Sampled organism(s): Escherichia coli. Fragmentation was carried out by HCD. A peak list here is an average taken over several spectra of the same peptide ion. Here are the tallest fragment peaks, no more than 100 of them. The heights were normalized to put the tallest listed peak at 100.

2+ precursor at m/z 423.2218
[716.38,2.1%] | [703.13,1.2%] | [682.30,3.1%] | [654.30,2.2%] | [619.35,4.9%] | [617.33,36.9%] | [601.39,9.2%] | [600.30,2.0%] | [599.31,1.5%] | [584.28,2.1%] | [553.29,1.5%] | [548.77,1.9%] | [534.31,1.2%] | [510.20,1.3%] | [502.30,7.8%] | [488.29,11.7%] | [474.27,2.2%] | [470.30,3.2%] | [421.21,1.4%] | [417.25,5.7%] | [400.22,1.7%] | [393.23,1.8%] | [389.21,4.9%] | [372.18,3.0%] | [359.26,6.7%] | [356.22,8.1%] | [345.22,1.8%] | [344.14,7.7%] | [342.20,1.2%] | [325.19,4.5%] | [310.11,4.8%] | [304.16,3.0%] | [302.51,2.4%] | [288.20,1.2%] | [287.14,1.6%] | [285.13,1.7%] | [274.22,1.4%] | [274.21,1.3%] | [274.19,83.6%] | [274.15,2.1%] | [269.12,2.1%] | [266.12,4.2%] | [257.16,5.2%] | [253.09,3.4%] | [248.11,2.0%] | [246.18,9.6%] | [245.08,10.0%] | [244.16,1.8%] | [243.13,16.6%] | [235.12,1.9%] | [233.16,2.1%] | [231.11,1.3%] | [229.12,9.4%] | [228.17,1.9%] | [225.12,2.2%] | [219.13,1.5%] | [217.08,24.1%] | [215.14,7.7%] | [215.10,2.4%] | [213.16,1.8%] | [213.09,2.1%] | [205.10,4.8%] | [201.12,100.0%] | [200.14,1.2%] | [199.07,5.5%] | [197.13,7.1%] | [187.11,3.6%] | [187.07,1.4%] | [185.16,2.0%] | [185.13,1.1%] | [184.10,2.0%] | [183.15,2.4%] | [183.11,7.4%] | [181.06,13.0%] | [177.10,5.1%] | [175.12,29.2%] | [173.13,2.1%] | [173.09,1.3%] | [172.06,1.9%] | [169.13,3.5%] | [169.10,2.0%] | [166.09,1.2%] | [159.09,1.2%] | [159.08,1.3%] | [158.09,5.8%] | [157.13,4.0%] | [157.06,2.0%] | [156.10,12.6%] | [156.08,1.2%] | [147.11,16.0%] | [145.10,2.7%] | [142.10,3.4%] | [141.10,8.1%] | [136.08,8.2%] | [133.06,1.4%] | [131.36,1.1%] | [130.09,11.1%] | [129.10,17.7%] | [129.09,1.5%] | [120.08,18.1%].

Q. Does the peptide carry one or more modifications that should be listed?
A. No, nothing to report.

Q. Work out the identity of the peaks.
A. 175.12 y1 +R, 274.19 y2 +V, 389.21 y3 +D, 502.30 y4 +I, 617.33 y5 +D, 229.12 b2 +DI, 344.14 b3 +D, 158.09 y1-17, 257.16 y2-17, 372.18 y3-17, 599.31 y5-18, 600.30 y5-17, 201.12 a2, 187.11 int(DV-28), 215.10 int(DV), 342.20 int(IDI)

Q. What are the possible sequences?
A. DIDIDVR
How sure: confident

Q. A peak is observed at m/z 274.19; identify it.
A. It is y2 at m/z 274.19: the last 2 residues (VR), charge 1+.

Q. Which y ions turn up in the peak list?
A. y1, y2, y3, y4 and y5.

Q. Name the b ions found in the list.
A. b2 and b3.

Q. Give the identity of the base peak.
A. That peak, m/z 201.12, is a2: the first 2 residues (DI), charge 1+, minus CO.